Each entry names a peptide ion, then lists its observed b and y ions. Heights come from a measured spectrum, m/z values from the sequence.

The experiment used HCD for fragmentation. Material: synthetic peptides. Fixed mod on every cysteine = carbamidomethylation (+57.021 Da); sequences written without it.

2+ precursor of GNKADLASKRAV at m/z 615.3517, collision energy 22
300.161 22 b6(2+)
300.167 22 b3
345.224 19 y3
371.204 23 b4
486.231 35 b5
521.294 44 b10(2+)
529.819 78 y10(2+)
556.812 48 b11(2+)
560.352 31 y5
586.841 22 y11(2+)
631.389 36 y6
744.473 62 y7
859.500 57 y8
930.537 100 y9

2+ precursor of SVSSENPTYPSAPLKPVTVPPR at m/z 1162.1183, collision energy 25
175.119 7 y1
272.172 58 y2
369.224 27 y3
468.293 8 y4
765.462 21 y7
860.493 28 y16(2+)
917.515 20 y17(2+)
965.421 21 b9
1069.068 10 y20(2+)
1103.693 17 y10
1220.543 20 b12
1358.815 100 y13
1955.012 8 b19

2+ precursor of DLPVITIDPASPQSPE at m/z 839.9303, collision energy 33
148.060 3 y1
229.118 5 b2
245.113 100 y2
326.171 22 b3
332.145 28 y3
425.239 31 b4
460.204 1 y4
538.324 11 b5
557.257 37 y5
639.371 21 b6
644.289 9 y6
752.455 2 b7
812.378 12 y8
867.482 2 b8
927.405 4 y9
1035.572 1 b10
1122.604 1 b11
1141.537 1 y11
1254.621 1 y12